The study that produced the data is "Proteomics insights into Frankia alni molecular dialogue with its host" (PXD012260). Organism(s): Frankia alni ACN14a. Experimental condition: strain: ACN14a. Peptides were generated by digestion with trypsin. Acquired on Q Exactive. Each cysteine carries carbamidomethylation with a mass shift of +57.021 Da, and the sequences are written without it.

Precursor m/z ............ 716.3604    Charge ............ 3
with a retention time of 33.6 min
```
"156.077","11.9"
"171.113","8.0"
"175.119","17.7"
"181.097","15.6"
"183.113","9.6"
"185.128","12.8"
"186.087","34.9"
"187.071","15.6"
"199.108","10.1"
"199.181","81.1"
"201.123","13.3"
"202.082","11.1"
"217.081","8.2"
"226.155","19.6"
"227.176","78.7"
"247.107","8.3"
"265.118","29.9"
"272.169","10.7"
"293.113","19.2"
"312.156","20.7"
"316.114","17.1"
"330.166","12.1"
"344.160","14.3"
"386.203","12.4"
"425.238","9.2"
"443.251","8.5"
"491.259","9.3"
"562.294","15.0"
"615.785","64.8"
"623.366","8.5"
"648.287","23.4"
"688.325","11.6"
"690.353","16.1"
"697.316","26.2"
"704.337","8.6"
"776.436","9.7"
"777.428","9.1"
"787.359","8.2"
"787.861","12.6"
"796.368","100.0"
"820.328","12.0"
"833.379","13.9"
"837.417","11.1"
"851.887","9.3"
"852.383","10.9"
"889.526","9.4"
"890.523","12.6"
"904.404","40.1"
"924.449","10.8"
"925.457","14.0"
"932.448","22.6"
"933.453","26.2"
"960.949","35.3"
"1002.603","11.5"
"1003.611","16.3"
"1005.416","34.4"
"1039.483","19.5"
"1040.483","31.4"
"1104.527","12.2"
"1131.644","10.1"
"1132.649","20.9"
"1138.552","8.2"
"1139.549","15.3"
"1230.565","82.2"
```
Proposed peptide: LLISEPTYPKGQGDNGACAR [0.90]
PTMs: only the fixed ones | Elemental formula: C91H147N27O31S | Theoretical neutral mass: 2146.0477 Da | Share of listed intensity explained: 63% | Bonds covered: 9 of 19 | From protein: GH26 domain-containing protein (FRAAL5891, Q0RDF3) | Location: 418-437 | Protein's organism: Frankia alni | Order not fixed by the main ion series: S4-E5, P6-T7, P9-K10, G11-Q12, G13-D14, N15-A19
Fragment annotation: 175.119 = y1, 648.287 = y6, 820.328 = y8, 1005.416 = y10, 1230.565 = y12, 615.785 = y12++, 697.316 = y13++, 796.368 = y15++, 904.404 = y17++, 960.949 = y18++, 227.176 = b2, 787.359 = y15-H2O++, 787.861 = y15-NH3++, 851.887 = y16-H2O++, 852.383 = y16-NH3++, 199.181 = a2, 171.113 = internal-PT-CO, 181.097 = internal-PT-H2O, 183.113 = internal-IS-H2O, 186.087 = internal-GQ, 199.108 = internal-PT, 201.123 = internal-IS, 217.081 = internal-SE, 226.155 = internal-PK, 247.107 = internal-TY-H2O, 265.118 = internal-TY, 312.156 = internal-ISE-H2O, 330.166 = internal-ISE, 443.251 = internal-LISE
Apparently also in the isolation window: EYVDSFQATSAGR (2+, m/z 715.83): 293.113 = b2, 491.259 = y5, 562.294 = y6, 690.353 = y7, 837.417 = y8, 924.449 = y9, 1039.483 = y10, 1138.552 = y11